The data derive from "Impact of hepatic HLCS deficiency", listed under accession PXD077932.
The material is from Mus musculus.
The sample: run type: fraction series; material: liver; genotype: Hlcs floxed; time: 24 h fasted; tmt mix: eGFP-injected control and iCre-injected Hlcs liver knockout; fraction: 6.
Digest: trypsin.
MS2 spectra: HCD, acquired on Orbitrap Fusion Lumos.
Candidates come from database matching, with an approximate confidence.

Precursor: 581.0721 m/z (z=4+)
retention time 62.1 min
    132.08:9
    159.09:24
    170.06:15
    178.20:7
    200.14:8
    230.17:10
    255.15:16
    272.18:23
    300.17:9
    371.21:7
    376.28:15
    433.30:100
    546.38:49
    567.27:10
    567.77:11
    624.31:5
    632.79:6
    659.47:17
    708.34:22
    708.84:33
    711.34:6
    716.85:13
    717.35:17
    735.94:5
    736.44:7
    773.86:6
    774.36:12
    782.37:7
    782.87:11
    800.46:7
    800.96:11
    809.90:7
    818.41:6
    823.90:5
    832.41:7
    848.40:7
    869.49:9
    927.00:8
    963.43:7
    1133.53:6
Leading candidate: WLAVDHENVRPDMVLLGK(tmt)
Conf.: 99%
Modified residues: a TMT 6/10/11-plex tag on K18
Monoisotopic mass: 2320.2565 Da
Explained intensity: 70%
Protein's organism: Mus musculus
Neutral mass: 2320.259 Da
Explained peaks:
    132.08:9 [?]
    159.09:24 [immonium W]
    170.06:15 [?]
    178.20:7 [?]
    200.14:8 [?]
    230.17:10 [whole tag]
    255.15:16 [?]
    272.18:23 [a2]
    300.17:9 [b2]
    371.21:7 [b3]
    376.28:15 [y1]
    433.30:100 [y2]
    546.38:49 [y3]
    567.27:10 [?]
    567.77:11 [?]
    624.31:5 [?]
    632.79:6 [?]
    659.47:17 [y4]
    708.34:22 [b12-NH3^2]
    708.84:33 [b12-NH3^2 isotope]
    711.34:6 [?]
    716.85:13 [b12^2]
    717.35:17 [b12^2 isotope]
    735.94:5 [y11^2]
    736.44:7 [y11^2 isotope]
    773.86:6 [b13-NH3^2]
    774.36:12 [?]
    782.37:7 [b13^2]
    782.87:11 [b13^2 isotope]
    800.46:7 [y12^2]
    800.96:11 [y12^2 isotope]
    809.90:7 [?]
    818.41:6 [?]
    823.90:5 [?]
    832.41:7 [?]
    848.40:7 [?]
    869.49:9 [?]
    927.00:8 [?]
    963.43:7 [?]
    1133.53:6 [?]